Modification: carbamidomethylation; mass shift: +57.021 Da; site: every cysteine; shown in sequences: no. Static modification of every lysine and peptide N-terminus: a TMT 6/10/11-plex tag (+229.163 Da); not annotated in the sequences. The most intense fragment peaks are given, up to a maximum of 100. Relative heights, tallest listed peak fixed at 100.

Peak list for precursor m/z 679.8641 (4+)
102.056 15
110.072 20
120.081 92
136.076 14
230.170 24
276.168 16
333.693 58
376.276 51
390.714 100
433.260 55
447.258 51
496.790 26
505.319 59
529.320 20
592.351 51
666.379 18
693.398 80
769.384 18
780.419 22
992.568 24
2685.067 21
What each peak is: 376.276 (y1 +K), 505.319 (y2 +E), 592.351 (y3 +S), 693.398 (y4 +T), 529.320 (b3 +LGE), 666.379 (b4 +H), 333.693 (b4(2+)), 780.419 (b5 +N), 390.714 (b5(2+)), 447.258 (b6(2+) +I), 992.568 (b7 +V), 496.790 (b7(2+)), 102.056 (imm E), 110.072 (imm H), 120.081 (imm F), 230.170 (tag ion)
Interpretation: LGEHNIVINEGTEQFITSEK
How sure: strong, 90%
Formula: C114[13C]8H196N28[15N]2O39; Calculated monoisotopic mass: 2715.4485 Da; Mass error: -7.8 ppm; Neutral mass: 2715.427 Da; Residues the ladder does not order: L1-E3, I8-I16

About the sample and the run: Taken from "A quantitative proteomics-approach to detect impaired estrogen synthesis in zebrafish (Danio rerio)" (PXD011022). Source organism: Danio rerio. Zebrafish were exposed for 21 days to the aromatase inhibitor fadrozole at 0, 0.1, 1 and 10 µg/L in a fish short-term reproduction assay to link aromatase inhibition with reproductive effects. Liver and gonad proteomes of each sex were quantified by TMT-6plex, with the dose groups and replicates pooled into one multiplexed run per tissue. Conditions of this sample: material: testis; time: 21 days exposure. The enzyme used for digestion was trypsin. The instrument was Q Exactive.